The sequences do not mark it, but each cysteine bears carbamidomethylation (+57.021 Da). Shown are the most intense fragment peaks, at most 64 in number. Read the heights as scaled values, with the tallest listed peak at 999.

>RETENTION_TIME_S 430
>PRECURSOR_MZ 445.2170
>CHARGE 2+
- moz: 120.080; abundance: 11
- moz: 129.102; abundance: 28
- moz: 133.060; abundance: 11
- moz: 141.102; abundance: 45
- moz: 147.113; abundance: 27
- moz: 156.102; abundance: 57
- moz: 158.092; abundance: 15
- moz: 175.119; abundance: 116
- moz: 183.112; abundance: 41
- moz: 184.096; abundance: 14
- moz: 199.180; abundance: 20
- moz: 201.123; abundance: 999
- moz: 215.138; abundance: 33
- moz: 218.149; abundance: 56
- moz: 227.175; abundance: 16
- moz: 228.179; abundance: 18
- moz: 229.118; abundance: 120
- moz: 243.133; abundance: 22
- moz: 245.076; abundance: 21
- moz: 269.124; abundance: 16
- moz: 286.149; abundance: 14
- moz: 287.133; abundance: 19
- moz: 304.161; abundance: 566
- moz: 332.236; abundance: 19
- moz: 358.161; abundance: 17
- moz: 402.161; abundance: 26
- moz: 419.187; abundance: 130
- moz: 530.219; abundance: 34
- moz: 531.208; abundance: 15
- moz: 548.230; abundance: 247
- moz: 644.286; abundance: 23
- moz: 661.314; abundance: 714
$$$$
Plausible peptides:
  DILEDER 0.99
Formula: C36H60N10O16; Calculated mass: 888.4189 Da; Error: +0.6 ppm; Explained intensity: 90%; Bond coverage: 5 of 6; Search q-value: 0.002; Observed mass: 888.419 Da
Annotated peaks: 158.092 y1-NH3; 175.119 y1; 199.180 internal IL-CO; 201.123 a2; 215.138 internal LE-CO; 227.175 internal IL; 229.118 b2; 243.133 internal LE; 245.076 internal ED; 286.149 y2-H2O; 287.133 y2-NH3; 304.161 y2; 358.161 internal LED; 402.161 y3-NH3; 419.187 y3; 530.219 y4-H2O; 531.208 y4-NH3; 548.230 y4; 644.286 y5-NH3; 661.314 y5

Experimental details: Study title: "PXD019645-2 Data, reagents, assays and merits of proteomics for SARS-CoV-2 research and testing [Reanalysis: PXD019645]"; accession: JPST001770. Digestion was done with trypsin. Acquisition instrument: Orbitrap Fusion Lumos.